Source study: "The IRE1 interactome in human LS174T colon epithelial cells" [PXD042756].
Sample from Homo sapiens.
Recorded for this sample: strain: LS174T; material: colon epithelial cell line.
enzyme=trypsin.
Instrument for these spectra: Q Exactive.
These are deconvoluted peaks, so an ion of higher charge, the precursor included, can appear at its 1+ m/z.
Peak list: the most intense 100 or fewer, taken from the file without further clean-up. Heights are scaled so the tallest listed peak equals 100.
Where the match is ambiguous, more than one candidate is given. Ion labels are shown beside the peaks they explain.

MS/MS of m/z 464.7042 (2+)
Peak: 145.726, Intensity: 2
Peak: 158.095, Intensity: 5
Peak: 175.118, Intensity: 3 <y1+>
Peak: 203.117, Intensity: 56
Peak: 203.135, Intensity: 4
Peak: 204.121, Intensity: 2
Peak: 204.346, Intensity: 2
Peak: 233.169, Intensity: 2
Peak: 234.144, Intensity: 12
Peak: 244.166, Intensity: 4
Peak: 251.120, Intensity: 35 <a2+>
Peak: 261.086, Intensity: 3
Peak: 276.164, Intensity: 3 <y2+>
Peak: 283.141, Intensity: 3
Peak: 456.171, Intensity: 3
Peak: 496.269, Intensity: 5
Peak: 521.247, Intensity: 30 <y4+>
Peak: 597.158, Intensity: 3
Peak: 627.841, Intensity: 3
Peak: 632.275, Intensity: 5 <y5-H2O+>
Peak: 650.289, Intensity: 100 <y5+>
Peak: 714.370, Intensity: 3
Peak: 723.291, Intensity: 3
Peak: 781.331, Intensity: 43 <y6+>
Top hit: FMEMNTR
Chance of being right: 0.99
Theoretical neutral mass: 927.3943 Da
Precursor error: -0.4 ppm
Share of listed intensity explained: 66%
Cleavages seen: 5 of 6
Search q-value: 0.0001
Observed mass: 927.394 Da
Order not fixed by the main ion series: M4-N5